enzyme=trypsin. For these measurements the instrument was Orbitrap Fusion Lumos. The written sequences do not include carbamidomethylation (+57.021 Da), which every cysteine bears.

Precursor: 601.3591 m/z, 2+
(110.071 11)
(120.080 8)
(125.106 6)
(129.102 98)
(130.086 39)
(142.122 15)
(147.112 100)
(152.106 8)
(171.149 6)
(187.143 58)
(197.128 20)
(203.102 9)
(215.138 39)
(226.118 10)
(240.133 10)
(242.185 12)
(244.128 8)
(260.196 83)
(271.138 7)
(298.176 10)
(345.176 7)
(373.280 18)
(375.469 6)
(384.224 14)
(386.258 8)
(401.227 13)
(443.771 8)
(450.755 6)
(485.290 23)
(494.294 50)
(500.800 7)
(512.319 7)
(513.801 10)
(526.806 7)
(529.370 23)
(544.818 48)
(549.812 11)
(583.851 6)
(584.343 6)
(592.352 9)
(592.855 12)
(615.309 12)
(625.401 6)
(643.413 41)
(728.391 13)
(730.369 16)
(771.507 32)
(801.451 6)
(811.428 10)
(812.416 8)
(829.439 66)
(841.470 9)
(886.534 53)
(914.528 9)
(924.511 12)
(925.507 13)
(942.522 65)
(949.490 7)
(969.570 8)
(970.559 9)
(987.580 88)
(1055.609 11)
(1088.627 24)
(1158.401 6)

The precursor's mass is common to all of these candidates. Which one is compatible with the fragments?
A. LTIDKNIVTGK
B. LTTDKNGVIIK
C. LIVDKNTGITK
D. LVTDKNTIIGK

It's B: LTTDKNGVIIK. Matches (b and y ions) = 7 for A, 18 for B, 5 for C and 4 for D.

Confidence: confident, 99%
Explained peaks:
y_1-H2O	129.102
y_1-NH3	130.086
y_1	147.112
a_2	187.143
b_2-H2O	197.128
int. TT	203.102
b_2	215.138
y_2-H2O	242.185
int. DK	244.128
y_2	260.196
int. NGV	271.138
b_3-H2O	298.176
int. TDK	345.176
y_3	373.280
int. NGVI	384.224
y_7²⁺	386.258
y_8²⁺	443.771
y_9-H2O²⁺	485.290
y_9²⁺	494.294
y_5	529.370
y_10²⁺	544.818
parent-H2O²⁺	592.352
parent-H2O²⁺ isotope	592.855
y_6	643.413
b_7	730.369
y_7	771.507
b_8-H2O	811.428
b_8-NH3	812.416
b_8	829.439
y_8	886.534
a_9	914.528
b_9-H2O	924.511
b_9-H2O isotope	925.507
b_9	942.522
y_9-H2O	969.570
y_9-NH3	970.559
y_9	987.580
b_10	1055.609
y_10	1088.627